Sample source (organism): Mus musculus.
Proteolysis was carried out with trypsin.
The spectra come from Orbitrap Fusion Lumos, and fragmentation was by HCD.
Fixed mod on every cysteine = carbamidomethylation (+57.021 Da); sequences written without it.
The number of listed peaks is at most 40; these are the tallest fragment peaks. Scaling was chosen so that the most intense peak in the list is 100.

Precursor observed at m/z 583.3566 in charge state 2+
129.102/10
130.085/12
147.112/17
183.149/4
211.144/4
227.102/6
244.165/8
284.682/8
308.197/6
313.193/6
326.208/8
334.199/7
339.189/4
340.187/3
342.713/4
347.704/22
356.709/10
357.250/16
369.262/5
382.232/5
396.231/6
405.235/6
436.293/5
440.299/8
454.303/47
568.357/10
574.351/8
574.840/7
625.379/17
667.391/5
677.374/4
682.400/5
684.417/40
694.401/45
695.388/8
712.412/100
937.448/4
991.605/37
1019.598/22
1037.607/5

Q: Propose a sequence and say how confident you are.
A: RLVAQGSPPLK (0.99)

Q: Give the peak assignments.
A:
147.112,y1
357.250,y3
454.303,y4
369.262,b3
440.299,b4
568.357,b5
284.682,b5++
625.379,b6
313.193,b6++
712.412,b7
356.709,b7++
405.235,b8++
1019.598,b10
129.102,y1-H2O
130.085,y1-NH3
436.293,y4-H2O
694.401,b7-H2O
695.388,b7-NH3
347.704,b7-H2O++
396.231,b8-H2O++
684.417,a7
991.605,a10
574.351,precursor-H2O++
574.840,precursor-NH3++
183.149,internal PL-CO
211.144,internal PL
308.197,internal PPL

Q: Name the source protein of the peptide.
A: Peroxisomal bifunctional enzyme (Ehhadh, Q9DBM2), residues 695 to 705.